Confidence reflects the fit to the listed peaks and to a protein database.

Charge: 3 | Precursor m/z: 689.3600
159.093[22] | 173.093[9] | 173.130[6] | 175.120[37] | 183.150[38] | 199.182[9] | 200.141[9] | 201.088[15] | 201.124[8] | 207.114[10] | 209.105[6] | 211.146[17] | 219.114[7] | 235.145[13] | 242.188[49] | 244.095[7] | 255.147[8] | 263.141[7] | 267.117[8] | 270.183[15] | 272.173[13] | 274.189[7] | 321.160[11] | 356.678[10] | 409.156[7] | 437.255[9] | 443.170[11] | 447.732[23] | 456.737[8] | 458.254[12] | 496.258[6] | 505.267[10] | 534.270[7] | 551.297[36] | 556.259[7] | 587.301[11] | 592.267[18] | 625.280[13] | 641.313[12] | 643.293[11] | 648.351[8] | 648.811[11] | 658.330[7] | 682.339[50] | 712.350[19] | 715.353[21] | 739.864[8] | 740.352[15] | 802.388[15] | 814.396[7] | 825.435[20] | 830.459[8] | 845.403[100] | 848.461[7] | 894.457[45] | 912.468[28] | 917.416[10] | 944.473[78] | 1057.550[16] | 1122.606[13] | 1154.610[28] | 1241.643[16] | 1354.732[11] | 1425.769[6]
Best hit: [Carbamidomethyl]-IVSM[Oxidation]HALSPIVYMNYVR
Confidence: low, 50%
Also possible: IVSM[Oxidation]H[Carbamidomethyl]ALSPIVYMNYVR, very low, 5%; [Carbamidomethyl]-IVSMH[Oxidation]ALSPIVYMNYVR, very low, 5%; something else, low, 40%
Ions assigned under the best match:
  173.130 int(LS-28)
  175.120 y1
  183.150 int(PI-28)
  201.124 int(LS)
  209.105 int(HA)
  211.146 int(PI)
  235.145 int(VY-28)
  242.188 a2
  263.141 int(VY)
  270.183 b2
  274.189 y2
  321.160 b5(2+)
  356.678 b6(2+)
  409.156 int(YMN)
  437.255 y3
  447.732 b8-18(2+)
  456.737 b8(2+)
  496.258 b9-18(2+)
  505.267 b9(2+)
  534.270 y4-17
  551.297 y4
  641.313 b5
  648.351 b6-64
  682.339 y5
  712.350 b6
  825.435 b7
  845.403 y6
  894.457 b8-18
  912.468 b8
  944.473 y7
  1057.550 y8
  1122.606 b10
  1154.610 y9
  1241.643 y10
  1354.732 y11
  1425.769 y12

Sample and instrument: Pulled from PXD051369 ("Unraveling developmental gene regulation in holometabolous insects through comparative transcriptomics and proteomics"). The sample derives from Bombyx mori. Developmental time course of the silkworm Bombyx mori covering egg, larval, pupal and adult stages, profiled by paired proteomics and 3' RNA-seq from the same whole-animal samples. Five pooled replicates per timepoint were measured by label-free single-shot proteomics to characterise stage-specific protein dynamics and compare them with transcripts and with Drosophila melanogaster. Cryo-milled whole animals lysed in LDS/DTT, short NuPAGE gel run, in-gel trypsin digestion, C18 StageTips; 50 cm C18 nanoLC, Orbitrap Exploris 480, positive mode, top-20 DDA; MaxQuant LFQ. Sample conditions: material: whole animal; time: egg, freshly laid (white); stage: egg. The proteins were cleaved with trypsin. The instrument was Orbitrap Exploris 480, and the fragmentation method was HCD.